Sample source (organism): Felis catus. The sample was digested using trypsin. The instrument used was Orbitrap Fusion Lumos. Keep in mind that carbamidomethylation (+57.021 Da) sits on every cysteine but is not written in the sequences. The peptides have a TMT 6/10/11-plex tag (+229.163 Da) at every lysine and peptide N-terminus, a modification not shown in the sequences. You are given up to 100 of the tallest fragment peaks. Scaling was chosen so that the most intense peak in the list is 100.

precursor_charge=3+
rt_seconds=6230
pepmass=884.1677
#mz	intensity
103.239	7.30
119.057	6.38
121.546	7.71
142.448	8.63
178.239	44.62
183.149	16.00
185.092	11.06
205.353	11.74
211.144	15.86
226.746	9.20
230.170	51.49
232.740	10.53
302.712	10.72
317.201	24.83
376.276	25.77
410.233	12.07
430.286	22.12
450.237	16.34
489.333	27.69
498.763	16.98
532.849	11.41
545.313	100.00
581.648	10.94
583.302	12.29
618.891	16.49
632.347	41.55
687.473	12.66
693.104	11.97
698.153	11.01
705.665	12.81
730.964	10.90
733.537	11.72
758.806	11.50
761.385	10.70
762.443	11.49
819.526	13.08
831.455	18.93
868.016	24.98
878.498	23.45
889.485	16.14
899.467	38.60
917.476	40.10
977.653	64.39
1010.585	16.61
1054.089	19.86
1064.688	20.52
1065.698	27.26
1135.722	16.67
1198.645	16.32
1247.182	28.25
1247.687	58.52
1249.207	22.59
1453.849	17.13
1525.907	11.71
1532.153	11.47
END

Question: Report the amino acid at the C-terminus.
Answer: Lysine, i.e. K.

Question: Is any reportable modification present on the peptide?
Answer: No, none.

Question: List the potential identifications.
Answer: SLDSPTSPLASETASPFKK (prob. 0.99)

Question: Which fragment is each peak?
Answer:
* 545.313 = b3
* 977.653 = y4
* 230.170 = cleaved tag
* 632.347 = b4
* 917.476 = b7
* 899.467 = b7-H2O
* 489.333 = y4^2+
* 1065.698 = y5 isotope
* 376.276 = y1
* 317.201 = b1
* 878.498 = parent-NH3^3+
* 430.286 = b2
* 1064.688 = y5
* 1135.722 = y6
* 618.891 = y7^2+
* 1198.645 = b10
* 889.485 = a7
* 183.149 = internal PL-CO
* 211.144 = internal PL
* 733.537 = y2
* 762.443 = y10^2+
* 532.849 = y5^2+
* 185.092 = internal SP

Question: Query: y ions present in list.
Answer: y1, y2, y4, y5, y6, y7 and y10.

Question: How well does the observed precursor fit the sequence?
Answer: Theoretical m/z 884.1684; mass error -0.8 ppm.

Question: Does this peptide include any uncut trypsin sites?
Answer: The number of missed sites is 1: after K18.

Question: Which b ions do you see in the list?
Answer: b1, b2, b3, b4, b7 and b10.